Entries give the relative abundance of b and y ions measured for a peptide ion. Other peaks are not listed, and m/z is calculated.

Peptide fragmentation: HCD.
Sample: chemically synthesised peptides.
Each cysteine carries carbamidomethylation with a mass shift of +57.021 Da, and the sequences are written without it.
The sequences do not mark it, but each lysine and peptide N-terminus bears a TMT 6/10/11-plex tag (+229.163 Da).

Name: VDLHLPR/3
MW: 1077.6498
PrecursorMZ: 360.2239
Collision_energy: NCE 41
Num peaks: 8
175.1190 420 y1+
261.6610 80 y4++
272.1717 340 y2+
329.2386 160 b1+
385.2558 210 y3+
444.2656 999 b2+
522.3147 60 y4+
557.3496 100 b3+

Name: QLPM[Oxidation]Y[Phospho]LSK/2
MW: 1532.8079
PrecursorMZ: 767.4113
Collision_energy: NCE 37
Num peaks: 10
358.2288 999 b1+
376.2757 160 y1+
463.3078 160 y2+
471.3128 649 b2+
532.2585 60 y6++
568.3656 10 b3+
576.3918 70 y3+
819.4215 50 y4+
1063.5096 50 y6+
1176.5938 10 y7+

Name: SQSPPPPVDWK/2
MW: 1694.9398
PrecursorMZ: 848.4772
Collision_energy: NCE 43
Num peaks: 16
317.2022 749 b1+
376.2757 470 y1+
437.2552 40 y5++
445.2608 879 b2+
485.7816 220 y6++
532.2928 749 b3+
534.3080 50 y7++
562.3550 999 y2+
629.3456 100 b4+
677.3820 270 y3+
726.3984 30 b5+
776.4504 70 y4+
873.5032 300 y5+
970.5559 340 y6+
1067.6086 120 y7+
1164.6615 30 y8+

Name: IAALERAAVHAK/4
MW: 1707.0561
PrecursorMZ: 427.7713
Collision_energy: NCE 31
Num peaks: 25
224.1601 10 y2++
292.6895 190 y3++
327.8767 20 y7+++
343.2543 40 b1+
376.2757 330 y1+
413.2608 30 y6++
414.2914 40 b2+
421.2574 100 b10+++
442.2818 40 b6++
447.3128 719 y2+
455.9437 10 y11+++
477.8003 40 b7++
485.3285 80 b3+
513.3189 380 b8++
555.8327 20 y8++
562.8531 999 b9++
584.3718 60 y3+
598.4125 30 b4+
612.3747 20 y9++
631.3826 60 b10++
647.8933 30 y10++
666.9011 10 b11++
683.4119 90 y11++
727.4551 20 b5+
1025.6305 30 b8+